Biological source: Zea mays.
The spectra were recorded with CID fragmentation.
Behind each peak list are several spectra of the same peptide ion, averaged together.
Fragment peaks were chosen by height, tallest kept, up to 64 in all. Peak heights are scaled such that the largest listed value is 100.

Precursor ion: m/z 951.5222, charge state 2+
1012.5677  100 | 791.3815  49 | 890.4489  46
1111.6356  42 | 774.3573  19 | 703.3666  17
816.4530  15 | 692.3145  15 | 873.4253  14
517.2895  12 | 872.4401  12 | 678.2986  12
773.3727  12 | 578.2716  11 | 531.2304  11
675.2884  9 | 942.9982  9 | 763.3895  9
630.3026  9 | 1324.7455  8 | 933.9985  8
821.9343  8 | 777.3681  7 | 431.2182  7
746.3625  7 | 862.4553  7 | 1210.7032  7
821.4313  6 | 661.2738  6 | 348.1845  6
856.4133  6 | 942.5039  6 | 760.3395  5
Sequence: IFSTENVVPVLWEQLK
Probability correct: 0.99
Mods: none | Elemental formula: C90H140N20O25 | Stretches of unproven order: I1-F2, T4-E5, P9-V10, E13-K16
Fragment matches: 348.1845 b3, 431.2182 b4-H2O, 517.2895 y4, 578.2716 b5, 675.2884 b6-NH3, 692.3145 b6, 703.3666 y5, 763.3895 a7, 773.3727 b7-H2O, 774.3573 b7-NH3, 791.3815 b7, 816.4530 y6, 821.4313 y14++, 821.9343 y14++ 13C, 862.4553 a8, 872.4401 b8-H2O, 873.4253 b8-NH3, 890.4489 b8, 942.5039 precursor-H2O++, 942.9982 precursor-NH3++, 1012.5677 y8, 1111.6356 y9, 1210.7032 y10, 1324.7455 y11